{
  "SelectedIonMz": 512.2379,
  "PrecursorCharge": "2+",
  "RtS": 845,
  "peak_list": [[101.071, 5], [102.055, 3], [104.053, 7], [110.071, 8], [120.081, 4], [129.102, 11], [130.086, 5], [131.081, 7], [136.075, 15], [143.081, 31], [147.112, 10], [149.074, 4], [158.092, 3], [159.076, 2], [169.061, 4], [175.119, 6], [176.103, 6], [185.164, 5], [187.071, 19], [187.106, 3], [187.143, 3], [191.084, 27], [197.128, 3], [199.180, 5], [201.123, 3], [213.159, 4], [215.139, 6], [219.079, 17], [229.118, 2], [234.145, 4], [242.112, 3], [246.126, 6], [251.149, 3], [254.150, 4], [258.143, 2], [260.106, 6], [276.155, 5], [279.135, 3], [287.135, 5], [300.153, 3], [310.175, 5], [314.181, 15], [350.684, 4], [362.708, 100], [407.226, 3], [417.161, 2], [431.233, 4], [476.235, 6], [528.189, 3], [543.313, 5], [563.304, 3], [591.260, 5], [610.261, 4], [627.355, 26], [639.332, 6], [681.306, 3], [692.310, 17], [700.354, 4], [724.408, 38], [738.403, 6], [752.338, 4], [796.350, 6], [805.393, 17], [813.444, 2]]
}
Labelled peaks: immonium E = 102.055, immonium M = 104.053, y1-H2O = 129.102, y1-NH3 = 130.086, y1 = 147.112, a2 = 191.084, b2 = 219.079, y2-H2O = 258.143, y2 = 276.155, int TDAE = 417.161, y4 = 476.235, y5 = 591.260, y6 = 692.310, y7 = 805.393
Rank 1: SMITDAEEK (almost certain, 99%)
Chemical formula: C41H70N10O18S
Precursor mass error: +2.2 ppm
Matched intensity: 24%
Organism: Arabidopsis thaliana

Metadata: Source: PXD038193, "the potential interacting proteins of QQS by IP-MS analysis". The specimen is from Arabidopsis thaliana. Cleavage enzyme: trypsin. Instrument and fragmentation method: LTQ, HCD.